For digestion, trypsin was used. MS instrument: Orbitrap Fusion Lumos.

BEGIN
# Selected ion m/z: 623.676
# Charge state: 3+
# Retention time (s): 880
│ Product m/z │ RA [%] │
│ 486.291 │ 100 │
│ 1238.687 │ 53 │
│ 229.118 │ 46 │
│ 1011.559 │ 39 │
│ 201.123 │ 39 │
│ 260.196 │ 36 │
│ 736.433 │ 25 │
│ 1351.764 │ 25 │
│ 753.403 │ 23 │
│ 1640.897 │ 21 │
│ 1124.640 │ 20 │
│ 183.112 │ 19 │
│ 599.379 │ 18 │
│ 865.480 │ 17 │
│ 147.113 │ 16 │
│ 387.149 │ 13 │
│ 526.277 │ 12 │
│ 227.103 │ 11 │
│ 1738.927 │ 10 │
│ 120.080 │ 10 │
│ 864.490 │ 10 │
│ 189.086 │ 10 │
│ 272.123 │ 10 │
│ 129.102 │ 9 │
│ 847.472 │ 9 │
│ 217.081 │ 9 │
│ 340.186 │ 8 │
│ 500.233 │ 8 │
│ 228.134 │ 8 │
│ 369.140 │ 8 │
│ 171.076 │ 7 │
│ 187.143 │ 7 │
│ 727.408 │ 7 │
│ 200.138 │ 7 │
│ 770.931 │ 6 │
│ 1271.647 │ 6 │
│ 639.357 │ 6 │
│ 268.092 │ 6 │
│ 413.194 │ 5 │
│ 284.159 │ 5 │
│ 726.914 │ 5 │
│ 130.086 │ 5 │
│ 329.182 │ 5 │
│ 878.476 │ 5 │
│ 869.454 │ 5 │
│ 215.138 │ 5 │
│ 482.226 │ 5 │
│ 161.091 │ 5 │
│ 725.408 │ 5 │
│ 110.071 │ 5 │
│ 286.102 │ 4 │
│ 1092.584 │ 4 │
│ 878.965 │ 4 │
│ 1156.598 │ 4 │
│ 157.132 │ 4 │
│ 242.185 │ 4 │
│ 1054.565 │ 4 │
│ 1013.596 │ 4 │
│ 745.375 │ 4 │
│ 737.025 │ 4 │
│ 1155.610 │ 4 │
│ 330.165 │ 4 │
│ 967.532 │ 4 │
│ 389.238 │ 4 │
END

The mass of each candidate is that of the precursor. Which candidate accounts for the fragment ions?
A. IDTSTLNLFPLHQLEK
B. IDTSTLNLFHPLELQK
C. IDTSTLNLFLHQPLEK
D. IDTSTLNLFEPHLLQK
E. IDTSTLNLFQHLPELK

Answer: E
Match counts for b and y ions: 13 for A, 12 for B, 14 for C, 12 for D and 16 for E.

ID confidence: 99%
Annotation:
147.113  y1
260.196  y2
389.238  y3
486.291  y4
599.379  y5
736.433  y6
864.490  y7
1011.559  y8
1124.640  y9
1238.687  y10
1351.764  y11
726.914  y12²⁺
1640.897  y14
229.118  b2
330.165  b3
745.375  b7
129.102  y1-H2O
130.086  y1-NH3
242.185  y2-H2O
847.472  y7-NH3
869.454  y15-H2O²⁺
500.233  b5-H2O
201.123  a2
161.091  internal TS-CO
171.076  internal TS-H2O
187.143  internal TL-CO
189.086  internal TS
200.138  internal LN-CO
215.138  internal TL
217.081  internal DT
227.103  internal PE
228.134  internal LN
329.182  internal TLN
340.186  internal LPE
413.194  internal FQH
526.277  internal LFQH
110.071  imm H
120.080  imm F